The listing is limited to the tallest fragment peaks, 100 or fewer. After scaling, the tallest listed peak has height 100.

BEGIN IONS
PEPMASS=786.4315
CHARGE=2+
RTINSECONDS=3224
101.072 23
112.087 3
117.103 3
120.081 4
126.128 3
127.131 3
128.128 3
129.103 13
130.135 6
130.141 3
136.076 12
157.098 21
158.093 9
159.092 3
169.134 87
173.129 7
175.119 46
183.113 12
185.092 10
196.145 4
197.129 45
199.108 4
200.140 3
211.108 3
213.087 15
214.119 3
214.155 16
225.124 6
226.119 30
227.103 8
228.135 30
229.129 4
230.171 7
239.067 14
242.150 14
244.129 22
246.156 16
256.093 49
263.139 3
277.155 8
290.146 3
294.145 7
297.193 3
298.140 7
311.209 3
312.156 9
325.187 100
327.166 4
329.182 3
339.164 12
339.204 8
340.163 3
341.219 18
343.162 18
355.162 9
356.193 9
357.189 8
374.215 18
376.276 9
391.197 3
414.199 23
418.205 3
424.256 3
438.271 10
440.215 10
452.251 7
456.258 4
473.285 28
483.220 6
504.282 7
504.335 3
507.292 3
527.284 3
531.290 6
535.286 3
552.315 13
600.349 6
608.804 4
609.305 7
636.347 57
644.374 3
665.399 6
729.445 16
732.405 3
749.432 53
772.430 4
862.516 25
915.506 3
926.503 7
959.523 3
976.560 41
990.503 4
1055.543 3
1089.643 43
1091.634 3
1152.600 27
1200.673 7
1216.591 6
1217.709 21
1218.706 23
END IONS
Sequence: [Carbamyl]-DPVQLNLLYVQAR
Confidence: 0.99
Not ruled out: n/a
PTMs: carbamylation on the N-terminus
Explained intensity: 51%
Backbone bonds with an ion: 11 of 12
Measured neutral mass: 1570.848 Da
Stretches of unproven order: D1-P2
Annotation: 325.187 (internal-PVQ), 636.347 (y5), 749.432 (y6), 256.093 (b2), 175.119 (y1), 1089.643 (y9), 976.560 (y8), 473.285 (y4), 862.516 (y7), 1218.706 (y10 iso1), 101.072 (immonium Q), 1217.709 (y10), 341.219 (internal-VQL), 374.215 (y3), 246.156 (y2), 552.315 (internal-PVQLN), 136.076 (immonium Y), 438.271 (internal-PVQL), 355.162 (b3), 158.093 (y1-NH3), 356.193 (internal-QLN), 357.189 (y3-NH3), 504.282 (internal-NLLY), 1200.673 (y10-NH3), 665.399 (internal-PVQLNL), 483.220 (b4), 327.166 (a3), 456.258 (y4-NH3), 229.129 (y2-NH3), 732.405 (y6-NH3), 112.087 (immonium R-NH3), 959.523 (y8-NH3), 391.197 (internal-YVQ)

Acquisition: Biological source: Homo sapiens. Human lung cancer cell line U1810 was transfected with a miR-372-3p mimic (AAGUGC seed motif) or a control siRNA, in biological triplicate. Proteome changes were measured by TMT-10plex labelling with HiRIEF fractionation to find targets of AAGUGC-microRNAs. Proteins were cut into peptides with trypsin. Fragmentation mode: HCD.